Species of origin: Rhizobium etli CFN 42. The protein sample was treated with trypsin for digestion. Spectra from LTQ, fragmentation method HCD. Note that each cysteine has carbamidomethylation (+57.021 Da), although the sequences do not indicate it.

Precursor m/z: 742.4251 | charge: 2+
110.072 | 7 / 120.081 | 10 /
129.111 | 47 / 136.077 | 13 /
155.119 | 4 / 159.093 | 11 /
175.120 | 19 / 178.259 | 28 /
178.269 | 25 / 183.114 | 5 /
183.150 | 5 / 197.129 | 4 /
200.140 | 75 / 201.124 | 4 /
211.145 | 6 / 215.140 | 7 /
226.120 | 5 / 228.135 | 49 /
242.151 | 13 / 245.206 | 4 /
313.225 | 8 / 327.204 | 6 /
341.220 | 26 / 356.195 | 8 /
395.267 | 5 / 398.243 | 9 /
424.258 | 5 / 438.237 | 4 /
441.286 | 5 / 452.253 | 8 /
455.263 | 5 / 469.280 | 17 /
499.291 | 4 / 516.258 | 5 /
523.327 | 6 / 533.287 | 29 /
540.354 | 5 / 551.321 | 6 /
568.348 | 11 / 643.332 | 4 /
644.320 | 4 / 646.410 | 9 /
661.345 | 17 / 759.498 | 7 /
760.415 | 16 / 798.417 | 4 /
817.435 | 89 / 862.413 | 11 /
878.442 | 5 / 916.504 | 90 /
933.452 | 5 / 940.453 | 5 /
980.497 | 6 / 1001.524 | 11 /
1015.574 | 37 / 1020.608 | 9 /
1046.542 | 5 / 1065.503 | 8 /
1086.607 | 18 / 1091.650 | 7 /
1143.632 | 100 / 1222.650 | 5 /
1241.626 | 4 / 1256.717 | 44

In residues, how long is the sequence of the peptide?
The peptide has 15 residues.

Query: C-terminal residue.
Arginine [R].

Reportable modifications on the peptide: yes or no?
Modifications to report: none.

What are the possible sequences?
NIIGAVVGVQPFGGR, probability 99%

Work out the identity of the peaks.
120.081 imm. F, 175.120 y1, 200.140 a2, 226.120 int(QP), 228.135 b2, 242.151 int(IGA), 313.225 a3, 327.204 int(GAVV), 341.220 b3, 398.243 b4, 441.286 a5, 452.253 b5-NH3, 469.280 b5, 516.258 y5-NH3, 533.287 y5, 540.354 a6, 551.321 b6-NH3, 568.348 b6, 644.320 y6-NH3, 661.345 y6, 760.415 y7, 817.435 y8, 916.504 y9, 1015.574 y10, 1086.607 y11, 1143.632 y12, 1256.717 y13